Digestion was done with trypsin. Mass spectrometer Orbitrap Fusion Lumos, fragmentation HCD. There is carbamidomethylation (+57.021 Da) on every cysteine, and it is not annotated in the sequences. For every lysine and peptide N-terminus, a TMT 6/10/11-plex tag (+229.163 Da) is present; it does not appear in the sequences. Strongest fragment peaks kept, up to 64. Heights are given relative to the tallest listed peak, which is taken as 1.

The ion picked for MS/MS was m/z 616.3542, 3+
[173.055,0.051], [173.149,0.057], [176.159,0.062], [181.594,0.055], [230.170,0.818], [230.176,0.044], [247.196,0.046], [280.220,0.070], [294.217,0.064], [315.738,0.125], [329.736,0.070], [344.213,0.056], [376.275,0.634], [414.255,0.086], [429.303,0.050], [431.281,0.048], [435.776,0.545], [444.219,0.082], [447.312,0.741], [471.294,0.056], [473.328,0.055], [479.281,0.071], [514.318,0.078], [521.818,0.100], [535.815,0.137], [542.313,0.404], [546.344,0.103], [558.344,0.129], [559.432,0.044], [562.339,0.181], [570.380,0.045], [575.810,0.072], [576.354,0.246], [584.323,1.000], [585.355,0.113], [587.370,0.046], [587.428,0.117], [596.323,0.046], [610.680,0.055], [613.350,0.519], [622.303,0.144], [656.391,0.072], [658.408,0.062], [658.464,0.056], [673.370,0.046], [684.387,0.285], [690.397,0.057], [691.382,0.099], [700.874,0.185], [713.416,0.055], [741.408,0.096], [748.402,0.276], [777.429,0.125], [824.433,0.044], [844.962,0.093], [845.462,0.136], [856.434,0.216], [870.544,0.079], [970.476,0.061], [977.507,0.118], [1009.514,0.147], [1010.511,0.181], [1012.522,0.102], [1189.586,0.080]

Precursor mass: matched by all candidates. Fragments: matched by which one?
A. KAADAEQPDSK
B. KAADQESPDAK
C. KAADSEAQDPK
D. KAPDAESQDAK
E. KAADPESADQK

Answer: D
Matched b and y ions per candidate: 6 for A, 9 for B, 7 for C, 16 for D and 10 for E.

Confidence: very strong, 99%
Explained peaks: 376.275: y1 | 447.312: y2 | 562.339: y3 | 690.397: y4 | 777.429: y5 | 977.507: y7 | 1189.586: y9 | 587.428: b1 | 294.217: b1++ | 658.464: b2 | 329.736: b2++ | 870.544: b4 | 435.776: b4++ | 471.294: b5++ | 535.815: b6++ | 700.874: b9++ | 429.303: y2-H2O | 673.370: y4-NH3 | 622.303: y10-NH3++ | 559.432: a1 | 610.680: precursor-NH3+++ | 230.170: cleaved tag